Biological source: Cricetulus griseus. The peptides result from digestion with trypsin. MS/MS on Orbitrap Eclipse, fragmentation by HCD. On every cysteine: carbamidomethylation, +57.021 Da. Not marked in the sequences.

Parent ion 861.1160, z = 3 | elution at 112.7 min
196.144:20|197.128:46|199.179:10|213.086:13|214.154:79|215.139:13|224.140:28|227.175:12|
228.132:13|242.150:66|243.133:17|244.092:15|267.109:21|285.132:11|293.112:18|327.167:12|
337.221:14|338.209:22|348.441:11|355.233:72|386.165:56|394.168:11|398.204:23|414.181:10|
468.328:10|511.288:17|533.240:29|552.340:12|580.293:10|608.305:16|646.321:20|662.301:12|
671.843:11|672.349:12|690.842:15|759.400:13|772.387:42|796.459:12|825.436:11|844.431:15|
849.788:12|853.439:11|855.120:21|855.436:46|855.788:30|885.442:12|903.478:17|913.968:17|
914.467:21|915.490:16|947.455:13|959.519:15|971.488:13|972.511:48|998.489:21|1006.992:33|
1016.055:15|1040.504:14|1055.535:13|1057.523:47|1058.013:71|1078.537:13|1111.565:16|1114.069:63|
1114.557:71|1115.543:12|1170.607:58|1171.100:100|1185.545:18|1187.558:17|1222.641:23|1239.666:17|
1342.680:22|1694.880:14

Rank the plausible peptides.
QLLLTADDRVNPCIGGVILFHET (99%)

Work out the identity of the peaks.
y21(2+) iso1 1171.100, a2 214.154, b3 355.233, b2 242.150, y20(2+) 1114.069, y21(2+) 1170.607, y3 386.165, y9 972.511, y19(2+) 1057.523, precursor-NH3(3+) 855.436, internal-LT-H2O 197.128, y18(2+) 1006.992, y4 533.240, b2-H2O 224.140, b11-NH3 1222.641, y12 1342.680, b3-NH3 338.209, y18-NH3(2+) 998.489, precursor-H2O(3+) 855.120, y16(2+) iso1 914.467, internal-HE 267.109, y5 646.321, b17-NH3(2+) 903.478, b11 1239.666, y16(2+) 913.968, y8 915.490, b19-H2O(2+) 1016.055, b18-H2O(2+) 959.519, b3-H2O 337.221, y15-NH3 1694.880, internal-LT 215.139, y6 759.400, internal-IGG 228.132, y17(2+) 971.488, b5-NH3 552.340, internal-LL 227.175, y12(2+) iso1 672.349, b8-NH3 853.439, y12(2+) 671.843, internal-FH 285.132, internal-LL-CO 199.179